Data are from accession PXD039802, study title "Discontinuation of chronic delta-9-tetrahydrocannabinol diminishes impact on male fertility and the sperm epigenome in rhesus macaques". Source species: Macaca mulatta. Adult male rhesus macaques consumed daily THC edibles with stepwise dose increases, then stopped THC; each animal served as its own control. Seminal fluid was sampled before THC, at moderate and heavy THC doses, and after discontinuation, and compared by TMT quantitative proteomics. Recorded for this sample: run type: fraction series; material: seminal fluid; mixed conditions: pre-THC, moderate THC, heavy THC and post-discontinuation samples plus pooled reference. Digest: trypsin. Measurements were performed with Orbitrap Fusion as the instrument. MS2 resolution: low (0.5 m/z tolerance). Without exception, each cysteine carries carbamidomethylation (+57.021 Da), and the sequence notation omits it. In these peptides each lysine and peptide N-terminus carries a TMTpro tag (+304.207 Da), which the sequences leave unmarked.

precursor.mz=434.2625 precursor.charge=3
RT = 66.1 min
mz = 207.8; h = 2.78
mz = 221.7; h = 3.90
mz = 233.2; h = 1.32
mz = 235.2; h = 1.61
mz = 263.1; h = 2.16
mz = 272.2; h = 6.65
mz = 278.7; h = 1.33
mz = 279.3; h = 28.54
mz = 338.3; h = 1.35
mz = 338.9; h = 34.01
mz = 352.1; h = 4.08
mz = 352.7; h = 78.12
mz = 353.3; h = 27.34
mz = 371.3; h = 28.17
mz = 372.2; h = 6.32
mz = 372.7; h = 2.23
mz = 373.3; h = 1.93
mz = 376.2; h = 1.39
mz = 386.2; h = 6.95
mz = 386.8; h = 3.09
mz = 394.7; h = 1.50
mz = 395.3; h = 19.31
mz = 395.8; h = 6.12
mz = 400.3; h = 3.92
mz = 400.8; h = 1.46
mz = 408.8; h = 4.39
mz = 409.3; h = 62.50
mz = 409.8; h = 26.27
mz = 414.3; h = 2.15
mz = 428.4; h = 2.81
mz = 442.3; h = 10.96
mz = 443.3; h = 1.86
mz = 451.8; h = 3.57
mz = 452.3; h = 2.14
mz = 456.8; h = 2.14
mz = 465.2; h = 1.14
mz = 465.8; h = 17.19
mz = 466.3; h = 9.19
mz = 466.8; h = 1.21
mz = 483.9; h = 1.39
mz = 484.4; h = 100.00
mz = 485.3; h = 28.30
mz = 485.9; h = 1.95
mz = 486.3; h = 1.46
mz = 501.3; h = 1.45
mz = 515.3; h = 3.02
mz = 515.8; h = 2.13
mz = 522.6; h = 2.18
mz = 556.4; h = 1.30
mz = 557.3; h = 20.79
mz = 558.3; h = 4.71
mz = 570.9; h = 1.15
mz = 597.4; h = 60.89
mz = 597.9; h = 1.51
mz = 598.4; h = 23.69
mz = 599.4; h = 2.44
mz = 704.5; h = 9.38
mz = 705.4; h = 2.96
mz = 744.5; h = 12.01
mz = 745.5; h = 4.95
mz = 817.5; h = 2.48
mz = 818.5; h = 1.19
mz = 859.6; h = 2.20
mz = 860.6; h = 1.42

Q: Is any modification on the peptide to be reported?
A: Negative.

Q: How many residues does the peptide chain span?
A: 8 residues in total.

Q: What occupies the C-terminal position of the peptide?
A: R (arginine).

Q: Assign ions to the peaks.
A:
221.7  b1++
272.2  y2
279.3  b2++
352.7  b3++
353.3  y3-H2O
371.3  y3
372.2  y3 isotope
372.7  y6++
400.3  b4-H2O++
409.3  b4++
414.3  a1
442.3  b1
443.3  b1 isotope
456.8  b5-H2O++
465.8  b5++
484.4  y4
485.3  y4 isotope
515.3  b6++
557.3  b2
558.3  b2 isotope
597.4  y5
704.5  b3
705.4  b3 isotope
744.5  y6
745.5  y6 isotope
817.5  b4
818.5  b4 isotope
859.6  y7
860.6  y7 isotope

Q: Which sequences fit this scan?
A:
  HDFLLVPR [99%]